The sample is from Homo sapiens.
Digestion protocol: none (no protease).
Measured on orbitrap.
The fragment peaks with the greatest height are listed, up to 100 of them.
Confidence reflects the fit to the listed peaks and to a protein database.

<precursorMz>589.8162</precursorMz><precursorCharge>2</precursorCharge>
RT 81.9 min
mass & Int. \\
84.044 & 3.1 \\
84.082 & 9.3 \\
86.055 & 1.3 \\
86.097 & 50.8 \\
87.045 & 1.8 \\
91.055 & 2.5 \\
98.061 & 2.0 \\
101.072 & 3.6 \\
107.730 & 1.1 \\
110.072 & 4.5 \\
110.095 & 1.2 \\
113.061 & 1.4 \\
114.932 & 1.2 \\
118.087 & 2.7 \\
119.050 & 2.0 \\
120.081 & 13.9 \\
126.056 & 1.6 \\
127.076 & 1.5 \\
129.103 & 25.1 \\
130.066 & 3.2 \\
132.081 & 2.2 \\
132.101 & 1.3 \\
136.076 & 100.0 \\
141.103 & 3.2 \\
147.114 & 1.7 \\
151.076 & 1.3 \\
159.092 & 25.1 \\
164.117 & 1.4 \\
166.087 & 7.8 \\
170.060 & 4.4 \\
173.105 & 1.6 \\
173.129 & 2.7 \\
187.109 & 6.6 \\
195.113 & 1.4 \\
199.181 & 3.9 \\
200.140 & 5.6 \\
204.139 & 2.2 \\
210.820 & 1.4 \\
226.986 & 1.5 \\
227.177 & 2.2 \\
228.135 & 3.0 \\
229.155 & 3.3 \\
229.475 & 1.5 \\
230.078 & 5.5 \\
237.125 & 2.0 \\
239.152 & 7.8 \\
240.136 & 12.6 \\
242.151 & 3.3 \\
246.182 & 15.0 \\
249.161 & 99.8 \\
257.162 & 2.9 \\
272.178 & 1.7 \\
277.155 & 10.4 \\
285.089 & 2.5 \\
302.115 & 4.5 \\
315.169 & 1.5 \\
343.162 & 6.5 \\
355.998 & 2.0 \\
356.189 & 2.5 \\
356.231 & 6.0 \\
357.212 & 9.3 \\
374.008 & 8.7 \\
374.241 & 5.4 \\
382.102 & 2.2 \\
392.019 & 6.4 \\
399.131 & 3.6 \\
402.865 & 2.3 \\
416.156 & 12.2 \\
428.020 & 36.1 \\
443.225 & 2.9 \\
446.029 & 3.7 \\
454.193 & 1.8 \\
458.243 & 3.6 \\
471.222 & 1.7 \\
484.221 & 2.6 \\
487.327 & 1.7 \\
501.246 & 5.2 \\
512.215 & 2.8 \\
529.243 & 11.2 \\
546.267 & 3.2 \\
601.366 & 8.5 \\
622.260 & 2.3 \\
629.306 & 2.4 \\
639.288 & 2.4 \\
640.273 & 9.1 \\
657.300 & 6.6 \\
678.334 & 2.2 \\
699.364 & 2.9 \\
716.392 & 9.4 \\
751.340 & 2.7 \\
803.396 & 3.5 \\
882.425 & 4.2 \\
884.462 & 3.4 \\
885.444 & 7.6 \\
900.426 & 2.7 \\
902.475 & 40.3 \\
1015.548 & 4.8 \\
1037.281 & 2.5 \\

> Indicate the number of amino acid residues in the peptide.
Length: 9 residues.

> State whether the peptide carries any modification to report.
The answer is no.

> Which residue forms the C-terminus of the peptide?
The residue is valine (V).

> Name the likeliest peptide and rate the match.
{"YIWDNLQKV": 0.99}

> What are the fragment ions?
136.076 = imm Y; 249.161 = a(2); 86.097 = imm L/I; 902.475 = y(7); 159.092 = imm W; 246.182 = y(2); 416.156 = internal-WDN; 529.243 = internal-IWDN; 277.155 = b(2); 716.392 = y(6); 357.212 = y(3)-NH3; 84.082 = imm K-NH3; 601.366 = y(5); 885.444 = y(7)-NH3; 343.162 = internal-DNL; 356.231 = y(3)-H2O; 200.140 = internal-NL-CO; 230.078 = internal-DN; 374.241 = y(3); 302.115 = internal-WD; 101.072 = imm Q; 884.462 = y(7)-H2O; 229.155 = y(2)-NH3; 242.151 = internal-LQ; 84.044 = imm Q-NH3; 228.135 = internal-NL; 257.162 = internal-QK; 699.364 = y(6)-NH3; 443.225 = y(7)-NH3^2; 118.087 = y(1); 487.327 = y(4); 471.222 = internal-DNLQ